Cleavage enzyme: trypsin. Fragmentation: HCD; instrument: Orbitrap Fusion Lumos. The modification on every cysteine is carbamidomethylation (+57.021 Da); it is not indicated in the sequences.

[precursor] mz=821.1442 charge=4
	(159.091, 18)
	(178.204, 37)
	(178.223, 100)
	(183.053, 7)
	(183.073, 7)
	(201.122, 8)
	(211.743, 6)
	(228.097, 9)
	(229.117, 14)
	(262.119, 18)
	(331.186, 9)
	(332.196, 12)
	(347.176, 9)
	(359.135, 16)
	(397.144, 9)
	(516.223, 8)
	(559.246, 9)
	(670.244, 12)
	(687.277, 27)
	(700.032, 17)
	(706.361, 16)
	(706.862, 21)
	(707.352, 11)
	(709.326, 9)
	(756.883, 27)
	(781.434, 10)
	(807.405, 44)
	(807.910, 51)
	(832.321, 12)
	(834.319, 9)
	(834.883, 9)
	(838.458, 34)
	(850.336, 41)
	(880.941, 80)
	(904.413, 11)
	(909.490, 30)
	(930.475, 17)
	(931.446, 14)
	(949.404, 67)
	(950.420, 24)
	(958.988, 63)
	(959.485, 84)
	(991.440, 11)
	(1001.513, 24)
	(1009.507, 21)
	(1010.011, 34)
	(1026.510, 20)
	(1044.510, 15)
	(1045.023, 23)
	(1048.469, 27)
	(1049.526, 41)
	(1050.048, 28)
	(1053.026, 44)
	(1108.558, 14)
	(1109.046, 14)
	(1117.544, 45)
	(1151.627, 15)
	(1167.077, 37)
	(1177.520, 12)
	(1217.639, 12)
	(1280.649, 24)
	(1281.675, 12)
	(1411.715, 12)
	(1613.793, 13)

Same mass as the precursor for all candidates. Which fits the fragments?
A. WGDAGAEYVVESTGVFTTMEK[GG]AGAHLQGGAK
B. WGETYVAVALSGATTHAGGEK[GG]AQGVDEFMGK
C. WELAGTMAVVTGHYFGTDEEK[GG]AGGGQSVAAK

WGDAGAEYVVESTGVFTTMEK[GG]AGAHLQGGAK (A). b and y ions matched: 23 for A, 0 for B and 0 for C.

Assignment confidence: confident, 99%
Ions assigned:
  159.091 immonium W
  201.122 y2-NH3
  229.117 internal-VE
  332.196 y4
  359.135 b3
  687.277 b7
  706.361 y13++
  706.862 y13++ M+1
  756.883 y14++
  781.434 y8
  807.405 y15++
  807.910 y15++ M+1
  832.321 b8-H2O
  838.458 y9
  850.336 b8
  880.941 y16++
  909.490 y10
  930.475 y17++
  949.404 b9
  958.988 y18++
  959.485 y18++ M+1
  1009.507 y19++
  1010.011 y19++ M+1
  1044.510 y20-NH3++
  1048.469 b10
  1053.026 y20++
  1108.558 y21-H2O++
  1109.046 y21-NH3++
  1117.544 y21++
  1151.627 y11
  1167.077 y22++
  1177.520 b11
  1411.715 y13
  1613.793 y15